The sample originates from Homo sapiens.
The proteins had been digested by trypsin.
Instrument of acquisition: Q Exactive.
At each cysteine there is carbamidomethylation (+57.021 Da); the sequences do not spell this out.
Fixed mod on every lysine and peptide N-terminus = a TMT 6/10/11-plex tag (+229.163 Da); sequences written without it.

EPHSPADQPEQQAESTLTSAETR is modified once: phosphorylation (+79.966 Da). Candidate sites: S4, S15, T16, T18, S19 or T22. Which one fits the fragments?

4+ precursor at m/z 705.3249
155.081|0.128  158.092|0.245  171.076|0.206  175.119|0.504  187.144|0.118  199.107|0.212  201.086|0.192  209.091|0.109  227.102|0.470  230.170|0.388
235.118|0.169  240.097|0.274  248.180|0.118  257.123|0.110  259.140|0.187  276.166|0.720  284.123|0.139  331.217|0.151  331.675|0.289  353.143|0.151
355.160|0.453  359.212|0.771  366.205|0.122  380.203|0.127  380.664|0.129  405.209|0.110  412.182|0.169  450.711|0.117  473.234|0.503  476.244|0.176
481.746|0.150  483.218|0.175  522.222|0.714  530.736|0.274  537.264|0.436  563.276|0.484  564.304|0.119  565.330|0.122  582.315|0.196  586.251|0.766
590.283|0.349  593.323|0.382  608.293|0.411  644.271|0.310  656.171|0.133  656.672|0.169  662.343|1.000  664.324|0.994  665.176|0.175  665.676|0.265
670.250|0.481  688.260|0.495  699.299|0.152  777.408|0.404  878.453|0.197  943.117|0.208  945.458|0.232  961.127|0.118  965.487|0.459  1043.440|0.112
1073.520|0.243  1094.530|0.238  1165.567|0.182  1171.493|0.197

Result: site S4, EPHS(+79.97)PADQPEQQAESTLTSAETR. Judged by b7 2+ at 522.222, b8 2+ at 586.251 and y9 at 965.487, the fit is to S4 and not to S15. Evidence: b7 2+ at 522.222, b8 2+ at 586.251 and y9 at 965.487. Fits S4. Does not fit T16. Putting the modification on S4 matches b7 2+ at 522.222, b8 2+ at 586.251 and y6 at 664.324; putting it on T18 does not.

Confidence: near certain, 99%
Assigned peaks:
mz,ion
662.343,b4-H3PO4
664.324,y6
359.212,b1
586.251,b8 2+
276.166,y2
522.222,b7 2+
175.119,y1
473.234,b7-H3PO4 2+
563.276,y5
227.102,int PE
965.487,y9
355.160,int QPE
537.264,b8-H3PO4 2+
777.408,y7
230.170,cleaved tag
593.323,b3
331.675,b4-H3PO4 2+
158.092,y1-NH3
1073.520,b8-H3PO4
1094.530,y10
945.458,b7-H3PO4
199.107,int PE-CO
1171.493,b8
878.453,y8
201.086,int AE
259.140,y2-NH3
1165.567,y11
476.244,y4
483.218,int QPEQ
412.182,int PADQ
235.118,int PH
699.299,b10 2+
331.217,a1
284.123,int PAD
380.664,b4 2+
380.203,b5-H3PO4 2+
565.330,a3
1043.440,b7
257.123,int QQ
405.209,y3
209.091,int PE-H2O